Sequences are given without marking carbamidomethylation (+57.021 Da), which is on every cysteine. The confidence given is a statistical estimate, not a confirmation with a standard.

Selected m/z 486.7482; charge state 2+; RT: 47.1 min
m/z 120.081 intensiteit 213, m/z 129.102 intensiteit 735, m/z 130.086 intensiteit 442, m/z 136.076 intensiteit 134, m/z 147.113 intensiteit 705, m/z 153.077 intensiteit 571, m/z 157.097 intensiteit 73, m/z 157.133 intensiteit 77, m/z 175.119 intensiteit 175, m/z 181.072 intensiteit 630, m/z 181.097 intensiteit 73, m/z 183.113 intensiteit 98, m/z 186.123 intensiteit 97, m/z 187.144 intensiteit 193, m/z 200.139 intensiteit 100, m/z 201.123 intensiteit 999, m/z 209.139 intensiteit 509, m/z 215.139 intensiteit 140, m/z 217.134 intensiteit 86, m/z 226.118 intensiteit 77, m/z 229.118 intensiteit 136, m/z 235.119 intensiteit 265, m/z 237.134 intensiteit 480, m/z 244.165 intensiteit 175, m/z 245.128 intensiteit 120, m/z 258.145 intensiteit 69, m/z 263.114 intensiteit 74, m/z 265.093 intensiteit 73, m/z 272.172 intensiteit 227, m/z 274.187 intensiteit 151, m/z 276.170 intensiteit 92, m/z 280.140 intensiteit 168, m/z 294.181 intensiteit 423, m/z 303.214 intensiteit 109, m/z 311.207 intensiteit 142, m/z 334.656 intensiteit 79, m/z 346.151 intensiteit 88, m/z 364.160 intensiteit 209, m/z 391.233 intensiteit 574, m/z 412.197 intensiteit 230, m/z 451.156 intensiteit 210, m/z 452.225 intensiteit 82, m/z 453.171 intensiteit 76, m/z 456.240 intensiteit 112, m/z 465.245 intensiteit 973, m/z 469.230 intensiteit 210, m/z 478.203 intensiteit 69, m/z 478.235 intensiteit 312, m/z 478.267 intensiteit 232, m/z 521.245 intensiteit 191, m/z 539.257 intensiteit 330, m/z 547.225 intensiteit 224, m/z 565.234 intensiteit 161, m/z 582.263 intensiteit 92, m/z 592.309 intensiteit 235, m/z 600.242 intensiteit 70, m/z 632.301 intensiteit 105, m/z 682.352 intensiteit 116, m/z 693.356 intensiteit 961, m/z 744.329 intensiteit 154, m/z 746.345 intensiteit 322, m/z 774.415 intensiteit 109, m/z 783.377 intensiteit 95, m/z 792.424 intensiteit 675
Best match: [Carbamyl]-HVTNSPFK
Assignment confidence: very likely, 90%
Mods: carbamylation on the N-terminus
Molecular formula: C43H65N13O13
Error: -0.6 ppm
Explained intensity: 54%
Source protein: Filamin-C (FLNC, Q14315)
Location: 2023-2030
Taxon: Homo sapiens
Neutral mass: 971.482 Da
Interpreted peaks: y1 = 147.11, y2 = 294.18, y3 = 391.23, y4 = 478.27, y5 = 592.31, y6 = 693.36, y7 = 792.42, b1 = 181.07, b2 = 280.14, b5 = 582.26, y1-H2O = 129.10, y1-NH3 = 130.09, y2-H2O = 276.17, y7-H2O = 774.42, b4-NH3 = 478.20, b5-NH3 = 565.23, a1 = 153.08, prec-NH3++ = 478.24, int. VT-H2O = 183.11, int. VT = 201.12, int. PF-CO = 217.13, int. PF = 245.13, immonium F = 120.08

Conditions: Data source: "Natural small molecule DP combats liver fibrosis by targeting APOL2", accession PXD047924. Species of origin: Homo sapiens. LX-2 cells or lysates labeled with DP-PT probe (±DP competitor), UV 365 nm crosslinking, click chemistry with biotin-PEG4-azide, streptavidin pull-down, SDS-PAGE, in-gel digestion, nanoLC-MS/MS on Q Exactive Plus. Recorded for this sample: strain: LX-2; material: hepatic stellate cells (live-cell labeling); comparison: 10 µM DP-PT probe versus no-probe control. Proteins were proteolysed with trypsin. Frag. method: HCD.